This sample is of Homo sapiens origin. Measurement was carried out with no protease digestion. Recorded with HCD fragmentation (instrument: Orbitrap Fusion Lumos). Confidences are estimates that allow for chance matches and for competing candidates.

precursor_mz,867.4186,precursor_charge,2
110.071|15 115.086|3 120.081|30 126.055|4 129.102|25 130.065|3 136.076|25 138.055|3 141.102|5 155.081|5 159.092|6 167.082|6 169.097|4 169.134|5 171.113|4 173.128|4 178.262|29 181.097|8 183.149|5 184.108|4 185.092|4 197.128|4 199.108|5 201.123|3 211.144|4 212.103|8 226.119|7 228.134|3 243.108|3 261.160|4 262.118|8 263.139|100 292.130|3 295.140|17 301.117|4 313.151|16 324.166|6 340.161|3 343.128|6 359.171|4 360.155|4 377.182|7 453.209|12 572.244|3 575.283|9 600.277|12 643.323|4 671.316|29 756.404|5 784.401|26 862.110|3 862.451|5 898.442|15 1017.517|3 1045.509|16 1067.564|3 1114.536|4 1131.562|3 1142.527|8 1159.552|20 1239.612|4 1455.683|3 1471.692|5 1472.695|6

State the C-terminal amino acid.
Residue: phenylalanine (F).

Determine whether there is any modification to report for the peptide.
None.

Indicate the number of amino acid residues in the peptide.
The peptide is 15 residues long.

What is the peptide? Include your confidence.
VSHEFAINFNPTNPF [confident, 99%]

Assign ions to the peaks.
110.071,Imm-H
120.081,Imm-F
169.097,b2-H2O
171.113,int. PT-CO
181.097,int. PT-H2O
184.108,int. NP-CO
199.108,int. PT
212.103,int. NP
228.134,int. IN
262.118,int. NF
263.139,y2
295.140,int. NPT-H2O
313.151,int. NPT
324.166,b3
359.171,y3-H2O
360.155,y3-NH3
377.182,y3
453.209,b4
575.283,y5
600.277,b5
643.323,a6
671.316,b6
756.404,a7
784.401,b7
898.442,b8
1017.517,a9
1045.509,b9
1131.562,a10
1142.527,b10-NH3
1159.552,b10
1471.692,b13
1472.695,b13+i

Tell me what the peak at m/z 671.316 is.
At m/z 671.316: b6, corresponding to the first 6 residues (VSHEFA), charge 1+.

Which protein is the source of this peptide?
Copine-2 (CPNE2, Q96FN4), residues 373 to 387.

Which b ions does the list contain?
b3, b4, b5, b6, b7, b8, b9, b10 and b13.

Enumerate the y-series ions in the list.
y2, y3 and y5.